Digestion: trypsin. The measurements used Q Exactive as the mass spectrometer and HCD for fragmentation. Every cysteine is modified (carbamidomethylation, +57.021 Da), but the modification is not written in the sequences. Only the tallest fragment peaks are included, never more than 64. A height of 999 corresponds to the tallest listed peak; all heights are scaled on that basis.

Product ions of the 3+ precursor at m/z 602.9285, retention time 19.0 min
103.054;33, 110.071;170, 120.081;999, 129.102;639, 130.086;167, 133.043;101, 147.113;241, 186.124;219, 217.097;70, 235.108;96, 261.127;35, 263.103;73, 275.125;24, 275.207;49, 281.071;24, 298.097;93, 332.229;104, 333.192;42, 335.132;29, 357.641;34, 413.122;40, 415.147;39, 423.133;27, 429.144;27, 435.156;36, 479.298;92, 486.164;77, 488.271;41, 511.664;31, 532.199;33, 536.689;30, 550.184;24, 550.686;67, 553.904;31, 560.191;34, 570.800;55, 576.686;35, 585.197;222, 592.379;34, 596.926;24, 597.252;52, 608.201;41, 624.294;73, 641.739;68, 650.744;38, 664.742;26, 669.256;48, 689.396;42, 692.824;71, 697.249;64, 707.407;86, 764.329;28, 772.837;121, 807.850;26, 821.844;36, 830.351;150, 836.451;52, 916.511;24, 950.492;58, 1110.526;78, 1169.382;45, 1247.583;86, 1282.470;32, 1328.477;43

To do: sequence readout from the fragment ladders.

The precursor at m/z 602.9285 with charge 3+ has a neutral mass of 1805.764 Da.

y series (read from the C-terminus; start 19.018, water plus a proton):
y1 147.113: +128.095 = K
y2 275.207: +128.094 = K
y3 332.229: +57.022 = G
y4 479.298: +147.069 = F
y5 592.379: +113.081 = L/I
y6 707.407: +115.028 = maybe D
y7 836.451: +129.044 = E
y8 950.492: +114.041 = N
y9 1110.526: +160.034 = C(+57.02)
y10 1247.583: +137.057 = H
Between the last y ion and the whole peptide (MH+): 559.19 = a gap, left open

Reading from the N-terminal end, the b series starts at a proton (1.007):
b2 263.103: +262.096 = possibly D + F, or M + M (order not shown)
b3 423.133: +160.030 = C(+57.02)
b4 560.191: +137.058 = H
b5 697.249: +137.058 = H
b? 1328.477: +631.228 = a gap, left open

Putting the steps together: <262.096>CHHCNE<115.028>LFGKK. This is not a full sequence. L stands for leucine or isoleucine, which have the same mass.

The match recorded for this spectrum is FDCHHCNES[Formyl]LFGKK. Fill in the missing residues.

262.096 Da is FD, whose residues add up to 262.095.
115.028 Da is S[Formyl], whose residues add up to 115.027.
The whole peptide comes to 1805.761 Da, against 1805.764 measured.

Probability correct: 90%
Labelled peaks:
* 110.071 = imm(H)
* 120.081 = imm(F)
* 129.102 = y1-H2O
* 130.086 = y1-NH3
* 133.043 = imm(C(cam))
* 147.113 = y1
* 186.124 = internal GK
* 235.108 = a2
* 263.103 = b2
* 275.125 = internal HH
* 275.207 = y2
* 298.097 = internal CH
* 332.229 = y3
* 333.192 = internal FGK
* 413.122 = internal DCH
* 423.133 = b3
* 429.144 = b6(2+)
* 435.156 = internal CHH
* 479.298 = y4
* 486.164 = b7(2+)
* 532.199 = a4
* 550.184 = internal DCHH
* 550.686 = b8(2+)
* 553.904 = y13(3+)
* 560.191 = b4
* 592.379 = y5
* 596.926 = prec-H2O(3+)
* 597.252 = prec-NH3(3+)
* 608.201 = b9(2+)
* 624.294 = y10(2+)
* 664.742 = b10(2+)
* 669.256 = a5
* 689.396 = y6-H2O
* 692.824 = y11(2+)
* 697.249 = b5
* 707.407 = y6
* 764.329 = y12-NH3(2+)
* 772.837 = y12(2+)
* 830.351 = y13(2+)
* 836.451 = y7
* 950.492 = y8
* 1110.526 = y9
* 1247.583 = y10
* 1328.477 = b10